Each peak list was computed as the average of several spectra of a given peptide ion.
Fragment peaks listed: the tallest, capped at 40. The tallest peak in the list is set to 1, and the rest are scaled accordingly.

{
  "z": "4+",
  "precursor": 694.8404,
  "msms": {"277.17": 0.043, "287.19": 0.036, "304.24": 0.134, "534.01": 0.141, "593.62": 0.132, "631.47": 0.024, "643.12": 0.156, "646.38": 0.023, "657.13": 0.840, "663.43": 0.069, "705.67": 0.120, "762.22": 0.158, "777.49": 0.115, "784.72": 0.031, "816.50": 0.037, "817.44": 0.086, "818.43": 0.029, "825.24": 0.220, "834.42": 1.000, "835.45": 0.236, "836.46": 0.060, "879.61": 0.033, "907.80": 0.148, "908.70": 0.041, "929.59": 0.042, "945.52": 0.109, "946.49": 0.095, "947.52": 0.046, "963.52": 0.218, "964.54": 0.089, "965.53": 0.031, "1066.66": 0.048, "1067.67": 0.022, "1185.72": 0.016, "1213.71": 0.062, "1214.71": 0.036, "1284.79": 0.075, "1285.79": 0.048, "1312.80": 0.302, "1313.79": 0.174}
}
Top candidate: VGYNPDK[Acetyl]IHFVPISGFEGDNMIER
Conf.: likely
Also possible: [Acetyl]-VGYNPDKIHFVPISGFEGDNMIER (unlikely)
Protein: Elongation factor 1-alpha (EF1A, Q41803)
Protein positions: 181-204
Species: Zea mays
Assignments for the leading candidate: y2-17 (287.19) | y2 (304.24) | b9^2+ (534.01) | b6 (646.38) | b11^2+ (657.13) | b12^2+ (705.67) | b13^2+ (762.22) | y6 (777.49) | y7-17 (817.44) | y7-17 isotope (818.43) | b15-18^2+ or b22^3+ (825.24) | y7 (834.42) | y7 isotope (835.45) | b16^2+ (907.80) | b8 (929.59) | y8-18 (945.52) | y8 (963.52) | y8 isotope (964.54) | b9 (1066.66) | b9 isotope (1067.67) | b10 (1213.71) | b10 isotope (1214.71) | a11 (1284.79) | b11 (1312.80) | b11 isotope (1313.79)

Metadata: The sample material stems from Zea mays. Fragmentation | HCD. Fragment masses are of low resolution, good to about 0.5 m/z.